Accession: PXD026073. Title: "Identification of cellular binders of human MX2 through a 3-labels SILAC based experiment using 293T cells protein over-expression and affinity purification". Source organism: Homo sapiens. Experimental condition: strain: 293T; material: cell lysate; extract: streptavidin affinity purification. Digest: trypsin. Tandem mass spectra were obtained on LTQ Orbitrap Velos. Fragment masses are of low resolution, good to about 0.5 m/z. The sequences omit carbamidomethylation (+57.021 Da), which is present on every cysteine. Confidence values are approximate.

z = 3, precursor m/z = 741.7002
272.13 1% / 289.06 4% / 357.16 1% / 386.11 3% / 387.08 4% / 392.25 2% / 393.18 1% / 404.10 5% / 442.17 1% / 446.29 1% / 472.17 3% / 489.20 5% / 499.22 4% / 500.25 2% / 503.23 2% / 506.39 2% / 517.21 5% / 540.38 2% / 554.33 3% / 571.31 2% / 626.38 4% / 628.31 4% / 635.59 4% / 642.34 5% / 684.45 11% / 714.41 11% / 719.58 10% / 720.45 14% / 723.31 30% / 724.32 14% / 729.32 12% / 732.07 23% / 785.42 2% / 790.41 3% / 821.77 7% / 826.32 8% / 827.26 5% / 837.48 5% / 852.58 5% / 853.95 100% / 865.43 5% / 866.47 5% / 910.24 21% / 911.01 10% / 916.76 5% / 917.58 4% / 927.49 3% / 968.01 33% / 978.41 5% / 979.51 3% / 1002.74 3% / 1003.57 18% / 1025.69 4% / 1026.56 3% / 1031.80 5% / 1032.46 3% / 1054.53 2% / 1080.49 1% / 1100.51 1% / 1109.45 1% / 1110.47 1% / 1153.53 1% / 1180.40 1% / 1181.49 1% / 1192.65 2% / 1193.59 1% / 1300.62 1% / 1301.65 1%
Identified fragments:
506.39 y4+
540.38 y8++
853.95 y14++
910.24 y15++ +I
968.01 y16++ +D
1003.57 y17++ +A
289.06 b3+ +CGA
404.10 b4+ +D
517.21 b5+ +I
386.11 b4-H2O+
499.22 b5-H2O+
Assignment: CGADIPSQEADK(+4)M(ox)FFLIEK(+4) (confidence 0.98)
Modified residues: a SILAC label on K12, oxidation on M13 and a SILAC label on K19
Intensity explained: 41%
Neutral mass: 2222.079 Da